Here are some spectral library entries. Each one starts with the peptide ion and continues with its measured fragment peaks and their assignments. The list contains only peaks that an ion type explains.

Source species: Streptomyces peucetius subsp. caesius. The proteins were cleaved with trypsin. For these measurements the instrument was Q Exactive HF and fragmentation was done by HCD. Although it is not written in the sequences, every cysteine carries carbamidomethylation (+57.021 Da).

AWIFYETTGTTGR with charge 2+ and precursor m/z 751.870
[258.124]=100 (b2)
[1132.527]=51 (y10)
[985.462]=38 (y9)
[230.129]=28 (a2)
[822.392]=25 (y8)
[693.352]=19 (y7)
[371.208]=16 (b3)
[1245.602]=15 (y11)
[120.081]=10 (imm(F))
[491.257]=10 (y5)
[592.304]=9 (y6)
[136.076]=8 (imm(Y))
[175.119]=8 (y1)
[159.092]=8 (imm(W))
[233.164]=6 (int. IF-CO)
[804.382]=5 (y8-H2O)
[434.235]=4 (y4)
[261.161]=4 (int. IF)
[967.447]=3 (y9-H2O)
[232.139]=3 (y2)
[440.179]=2 (int. FYE)
Match confidence: confident, 99%